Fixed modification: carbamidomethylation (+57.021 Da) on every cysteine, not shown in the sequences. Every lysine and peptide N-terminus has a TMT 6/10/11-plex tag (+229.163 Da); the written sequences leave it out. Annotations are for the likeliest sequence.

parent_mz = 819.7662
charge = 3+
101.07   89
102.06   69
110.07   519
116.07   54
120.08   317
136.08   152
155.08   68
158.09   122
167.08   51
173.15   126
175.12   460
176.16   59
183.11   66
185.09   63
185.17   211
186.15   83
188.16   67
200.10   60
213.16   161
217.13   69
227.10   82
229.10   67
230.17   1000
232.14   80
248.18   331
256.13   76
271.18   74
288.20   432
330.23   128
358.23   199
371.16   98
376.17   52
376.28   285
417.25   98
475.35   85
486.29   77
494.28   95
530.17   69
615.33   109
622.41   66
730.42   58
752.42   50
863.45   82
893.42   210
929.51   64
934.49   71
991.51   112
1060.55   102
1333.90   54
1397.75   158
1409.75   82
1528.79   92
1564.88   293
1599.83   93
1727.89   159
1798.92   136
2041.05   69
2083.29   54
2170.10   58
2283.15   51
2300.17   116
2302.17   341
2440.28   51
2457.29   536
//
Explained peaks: 230.17 tag ion, 2457.29 p, 175.12 y1, 288.20 y2, 120.08 imm. F, 1564.88 y11, 893.42 b5, 358.23 b1, 1727.89 b10, 1397.75 b7, 136.08 imm. Y, 1798.92 b11, 330.23 a1, 158.09 y1-NH3, 615.33 b3, 1060.55 y9, 417.25 y3, 1599.83 b9, 1528.79 b8, 101.07 imm. Q, 486.29 b2, 271.18 y2-NH3, 2041.05 b13, 102.06 imm. E, 929.51 y8, 2170.10 b14, 730.42 y6
Leading candidate: QQEYDFKMAQALEELR
Est. probability: 99%
Other possibilities: none
Mass error: -0.3 ppm
Intensity explained: 57%
Cleavages seen: 12 of 15
Protein: Lamin-B2 (LMNB2, Q03252)
Species: Homo sapiens
Observed mass: 2456.277 Da
Residues the ladder does not order: Y4-D5, F6-K7, L12-E13

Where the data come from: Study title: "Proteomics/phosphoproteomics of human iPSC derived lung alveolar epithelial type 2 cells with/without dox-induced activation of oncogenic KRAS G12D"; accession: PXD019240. organism=Homo sapiens. The sample: strain: iPSC line with NKX2-1 GFP and SFTPC tdTomato reporters; material: iPSC-derived alveolar epithelial type 2 cells; genotype: doxycycline-inducible KRAS G12D in AAVS1; extract: whole proteome; tmt mix: doxycycline vs vehicle. Proteolytic enzyme: trypsin. MS/MS acquired on Q Exactive HF-X. Fragment peaks have been charge-reduced to 1+ wherever their charge could be determined.